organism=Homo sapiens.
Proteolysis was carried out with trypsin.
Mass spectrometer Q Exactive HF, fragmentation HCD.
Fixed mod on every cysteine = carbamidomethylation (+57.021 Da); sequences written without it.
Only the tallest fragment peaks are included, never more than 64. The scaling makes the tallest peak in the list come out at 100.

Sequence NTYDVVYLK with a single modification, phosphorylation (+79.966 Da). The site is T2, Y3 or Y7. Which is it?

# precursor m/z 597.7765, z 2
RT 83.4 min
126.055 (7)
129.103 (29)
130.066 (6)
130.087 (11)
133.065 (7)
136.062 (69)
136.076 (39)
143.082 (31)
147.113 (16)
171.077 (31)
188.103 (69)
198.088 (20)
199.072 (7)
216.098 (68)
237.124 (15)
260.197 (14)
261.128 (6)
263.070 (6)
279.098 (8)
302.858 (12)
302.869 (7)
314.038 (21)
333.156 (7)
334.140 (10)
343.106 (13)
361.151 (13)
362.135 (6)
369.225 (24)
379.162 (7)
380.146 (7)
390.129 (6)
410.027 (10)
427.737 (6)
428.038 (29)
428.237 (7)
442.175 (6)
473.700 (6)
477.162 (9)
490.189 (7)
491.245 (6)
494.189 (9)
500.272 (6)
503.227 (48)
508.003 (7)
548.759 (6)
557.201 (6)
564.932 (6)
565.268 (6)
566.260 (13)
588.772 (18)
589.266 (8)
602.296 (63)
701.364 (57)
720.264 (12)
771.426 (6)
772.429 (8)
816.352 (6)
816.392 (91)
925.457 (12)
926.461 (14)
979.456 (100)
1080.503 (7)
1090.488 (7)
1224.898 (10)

The answer is Y7, corresponding to NTYDVVY(+79.97)LK. The modification must be on Y7, not on Y3, to fit y4 at 602.296, y5 at 701.364 and y6 at 816.392. Looking at b2 at 216.098, y6 at 816.392 and y7 at 979.456, the match is with Y7, not with T2.

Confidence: very strong, 99%
Identified fragments: 129.103 (y1-H2O), 130.087 (y1-NH3), 136.076 (imm(Y)), 147.113 (y1), 188.103 (a2), 198.088 (b2-H2O), 199.072 (b2-NH3), 216.098 (b2), 260.197 (y2), 279.098 (internal-YD), 343.106 (internal-VY(+79.97)), 361.151 (b3-H2O), 362.135 (b3-NH3), 379.162 (b3), 380.146 (internal-TYD), 442.175 (internal-VVY(+79.97)), 477.162 (b4-NH3), 494.189 (b4), 503.227 (y3), 557.201 (internal-DVVY(+79.97)), 588.772 (precursor-H2O^2), 589.266 (precursor-NH3^2), 602.296 (y4), 701.364 (y5), 816.392 (y6), 979.456 (y7), 1080.503 (y8)